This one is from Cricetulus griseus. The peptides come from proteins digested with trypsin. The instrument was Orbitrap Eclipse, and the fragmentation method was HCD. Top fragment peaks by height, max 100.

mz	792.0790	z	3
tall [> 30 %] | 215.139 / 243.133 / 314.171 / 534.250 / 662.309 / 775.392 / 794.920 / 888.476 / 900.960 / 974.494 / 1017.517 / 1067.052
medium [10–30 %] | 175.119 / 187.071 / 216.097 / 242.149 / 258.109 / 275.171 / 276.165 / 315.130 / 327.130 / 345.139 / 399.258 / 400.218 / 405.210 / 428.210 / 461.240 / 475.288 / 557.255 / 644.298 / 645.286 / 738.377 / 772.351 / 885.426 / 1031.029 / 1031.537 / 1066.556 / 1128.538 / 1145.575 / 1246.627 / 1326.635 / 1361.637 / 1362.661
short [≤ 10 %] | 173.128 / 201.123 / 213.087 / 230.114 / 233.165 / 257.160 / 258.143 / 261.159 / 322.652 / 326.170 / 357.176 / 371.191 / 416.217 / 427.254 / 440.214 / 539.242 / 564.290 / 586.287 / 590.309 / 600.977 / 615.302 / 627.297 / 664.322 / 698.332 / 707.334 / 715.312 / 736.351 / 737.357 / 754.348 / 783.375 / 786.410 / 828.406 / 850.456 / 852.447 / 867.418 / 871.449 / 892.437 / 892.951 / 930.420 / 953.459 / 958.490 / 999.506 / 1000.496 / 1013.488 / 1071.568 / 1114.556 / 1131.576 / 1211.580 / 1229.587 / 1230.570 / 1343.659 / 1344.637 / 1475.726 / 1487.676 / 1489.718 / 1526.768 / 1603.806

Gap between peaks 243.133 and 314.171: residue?
The match is alanine (A): gap 71.038, residue mass 71.037.

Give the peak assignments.
y2 at 275.171 | y4 at 475.288 | y5 at 590.309 | y7 at 850.456 | y12 at 1475.726 | y12^2 at 738.377 | y13^2 at 794.920 | y14^2 at 852.447 | y15^2 at 900.960 | y16^2 at 974.494 | y17^2 at 1031.029 | y18^2 at 1066.556 | b2 at 243.133 | b3 at 314.171 | b4 at 427.254 | b7 at 786.410 | b15^2 at 892.951 | b19^2 at 1114.556 | y2-18 at 257.160 | y2-17 at 258.143 | y15-17^2 at 892.437 | a2 at 215.139 | a4 at 399.258 | internal-PDL at 326.170 | internal-EALF at 461.240 | y17^2 13C at 1031.537 | y18^2 13C at 1067.052

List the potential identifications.
LEALFPDLPQREDIFDSLQK (confidence 0.99)
Another precursor seems to contribute: DAAGLESQLQDTQELLQEETR, charge 3, m/z 792.04; its peaks: y1 at 175.119 | b2 at 187.071 | b3 at 258.109 | y2 at 276.165 | b4 at 315.130 | y3 at 405.210 | b5 at 428.210 | y4 at 534.250 | b6 at 557.255 | y5 at 662.309 | b8 at 772.351 | y6 at 775.392 | b9 at 885.426 | y7 at 888.476 | b10 at 1013.488 | y8 at 1017.517 | y9 at 1145.575 | y10 at 1246.627 | y12 at 1489.718